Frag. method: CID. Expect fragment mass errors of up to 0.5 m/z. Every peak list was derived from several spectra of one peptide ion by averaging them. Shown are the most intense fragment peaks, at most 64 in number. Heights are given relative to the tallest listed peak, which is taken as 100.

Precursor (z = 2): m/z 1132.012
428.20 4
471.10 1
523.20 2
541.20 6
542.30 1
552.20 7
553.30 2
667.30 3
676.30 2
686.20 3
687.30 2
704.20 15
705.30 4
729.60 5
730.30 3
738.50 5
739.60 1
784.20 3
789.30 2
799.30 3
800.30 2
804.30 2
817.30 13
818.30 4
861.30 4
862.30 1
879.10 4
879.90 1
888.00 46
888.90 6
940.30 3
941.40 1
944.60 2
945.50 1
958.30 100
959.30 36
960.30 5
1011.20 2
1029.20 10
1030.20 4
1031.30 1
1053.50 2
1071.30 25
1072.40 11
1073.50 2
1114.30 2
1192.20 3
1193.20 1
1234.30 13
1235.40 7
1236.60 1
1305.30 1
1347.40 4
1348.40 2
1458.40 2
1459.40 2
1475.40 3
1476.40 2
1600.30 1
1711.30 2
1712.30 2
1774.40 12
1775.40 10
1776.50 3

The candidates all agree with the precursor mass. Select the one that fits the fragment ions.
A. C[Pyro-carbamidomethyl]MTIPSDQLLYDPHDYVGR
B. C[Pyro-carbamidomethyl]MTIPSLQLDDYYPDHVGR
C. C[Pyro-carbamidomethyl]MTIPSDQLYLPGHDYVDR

C[Pyro-carbamidomethyl]MTIPSDQLYLPGHDYVDR, listed as C. For the b and y ions, the match counts are 10 for A, 5 for B and 19 for C.

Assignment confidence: 0.99
Fragment matches:
y8: 958.30
y15^2: 888.00
y8 iso1: 959.30
y9: 1071.30
y10: 1234.30
y15: 1774.40
y9 iso1: 1072.40
b9: 1029.20
y15 iso1: 1775.40
y4: 552.20
y10 iso1: 1235.40
y12^2: 738.50
y7: 861.30
y11: 1347.40
b9 iso1: 1030.20
y12: 1475.40
y5: 667.30
y8-H2O: 940.30
b10: 1192.20
y11 iso1: 1348.40
y16^2: 944.60
y12-NH3: 1458.40
y6: 804.30
y12 iso1: 1476.40
y9-H2O: 1053.50
y4 iso1: 553.30
y8-H2O iso1: 941.40
y7 iso1: 862.30
b10 iso1: 1193.20